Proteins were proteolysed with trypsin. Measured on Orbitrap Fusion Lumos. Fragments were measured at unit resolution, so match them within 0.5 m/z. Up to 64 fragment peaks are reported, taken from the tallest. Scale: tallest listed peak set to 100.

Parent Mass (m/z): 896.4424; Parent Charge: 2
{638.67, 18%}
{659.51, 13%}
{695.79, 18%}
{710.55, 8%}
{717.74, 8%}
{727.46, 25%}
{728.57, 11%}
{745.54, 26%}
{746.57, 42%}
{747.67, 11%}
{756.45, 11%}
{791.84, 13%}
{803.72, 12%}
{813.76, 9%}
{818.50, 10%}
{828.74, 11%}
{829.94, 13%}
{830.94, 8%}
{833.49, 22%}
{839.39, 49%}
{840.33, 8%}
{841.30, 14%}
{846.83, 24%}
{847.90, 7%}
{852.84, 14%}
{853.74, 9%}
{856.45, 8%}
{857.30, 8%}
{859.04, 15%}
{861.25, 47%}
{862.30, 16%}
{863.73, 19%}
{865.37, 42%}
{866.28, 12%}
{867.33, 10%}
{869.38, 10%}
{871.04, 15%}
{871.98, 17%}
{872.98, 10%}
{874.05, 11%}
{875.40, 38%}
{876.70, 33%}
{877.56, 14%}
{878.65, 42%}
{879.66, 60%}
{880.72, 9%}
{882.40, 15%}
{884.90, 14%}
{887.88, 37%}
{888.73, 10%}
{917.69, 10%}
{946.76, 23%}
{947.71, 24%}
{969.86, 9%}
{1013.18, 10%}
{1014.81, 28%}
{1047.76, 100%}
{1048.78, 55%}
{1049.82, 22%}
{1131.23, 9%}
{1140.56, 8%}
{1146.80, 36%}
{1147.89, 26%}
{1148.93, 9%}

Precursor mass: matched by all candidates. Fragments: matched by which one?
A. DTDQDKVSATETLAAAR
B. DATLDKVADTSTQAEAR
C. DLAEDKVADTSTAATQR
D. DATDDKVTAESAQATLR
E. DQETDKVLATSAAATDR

D
Matched b and y ions stand at 1 for A, 6 for B, 4 for C, 12 for D and 5 for E.

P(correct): 99%
Peak labels: 659.51 y6; 727.46 b7-H2O; 728.57 b7-H2O isotope; 745.54 b7; 746.57 y7; 747.67 y7 isotope; 803.72 y15^2; 839.39 y16^2; 887.88 parent-H2O^2; 917.69 b9; 946.76 y9; 1047.76 y10; 1048.78 y10 isotope; 1146.80 y11; 1147.89 y11 isotope